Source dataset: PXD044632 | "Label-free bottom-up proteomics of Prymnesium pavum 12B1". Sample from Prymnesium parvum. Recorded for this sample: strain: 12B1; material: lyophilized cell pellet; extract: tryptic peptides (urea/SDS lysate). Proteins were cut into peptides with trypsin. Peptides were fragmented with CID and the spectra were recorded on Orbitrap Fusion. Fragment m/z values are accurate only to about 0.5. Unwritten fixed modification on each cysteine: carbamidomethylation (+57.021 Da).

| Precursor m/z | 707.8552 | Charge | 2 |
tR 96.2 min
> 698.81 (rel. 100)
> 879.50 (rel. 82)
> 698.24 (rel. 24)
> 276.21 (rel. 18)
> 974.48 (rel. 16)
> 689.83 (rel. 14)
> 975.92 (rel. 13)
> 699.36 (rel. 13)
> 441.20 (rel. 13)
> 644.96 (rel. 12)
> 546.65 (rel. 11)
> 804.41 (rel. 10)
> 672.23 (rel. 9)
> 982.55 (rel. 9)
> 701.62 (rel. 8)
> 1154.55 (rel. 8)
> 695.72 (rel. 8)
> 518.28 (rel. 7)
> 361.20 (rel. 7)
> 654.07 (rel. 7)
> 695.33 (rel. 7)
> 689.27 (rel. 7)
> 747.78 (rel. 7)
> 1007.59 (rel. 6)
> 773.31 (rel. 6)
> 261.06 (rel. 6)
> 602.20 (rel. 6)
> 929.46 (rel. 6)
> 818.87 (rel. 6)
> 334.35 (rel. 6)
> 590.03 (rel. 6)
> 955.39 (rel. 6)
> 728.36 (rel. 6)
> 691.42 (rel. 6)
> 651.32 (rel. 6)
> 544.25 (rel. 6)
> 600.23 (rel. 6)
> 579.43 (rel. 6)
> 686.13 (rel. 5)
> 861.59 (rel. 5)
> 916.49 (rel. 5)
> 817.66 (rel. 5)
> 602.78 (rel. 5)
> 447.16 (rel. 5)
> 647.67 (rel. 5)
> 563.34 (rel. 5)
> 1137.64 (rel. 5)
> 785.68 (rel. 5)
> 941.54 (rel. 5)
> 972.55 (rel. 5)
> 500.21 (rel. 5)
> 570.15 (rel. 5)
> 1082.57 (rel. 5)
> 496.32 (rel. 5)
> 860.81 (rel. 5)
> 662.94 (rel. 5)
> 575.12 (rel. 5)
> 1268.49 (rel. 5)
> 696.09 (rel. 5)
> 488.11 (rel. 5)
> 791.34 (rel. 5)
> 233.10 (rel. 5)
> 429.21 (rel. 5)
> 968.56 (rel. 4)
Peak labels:
233.10  a2
261.06  b2
441.20  y3
518.28  b4-H2O
651.32  y5-H2O
698.81  precursor-H2O++
728.36  b6-H2O
879.50  y7
974.48  b8
1007.59  y8
1154.55  y9
1268.49  b10
Best match: EMFKPLLDYMK
Conf.: 99%
Modified residues: none
Monoisotopic mass: 1413.7036 Da
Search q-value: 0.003
Protein match: Histidine kinase/HSP90-like ATPase domain-containing protein (AB1Y20_016656, A0AB34ICA3)
Order not fixed by the main ion series: E1-M2, P5-D8, Y9-M10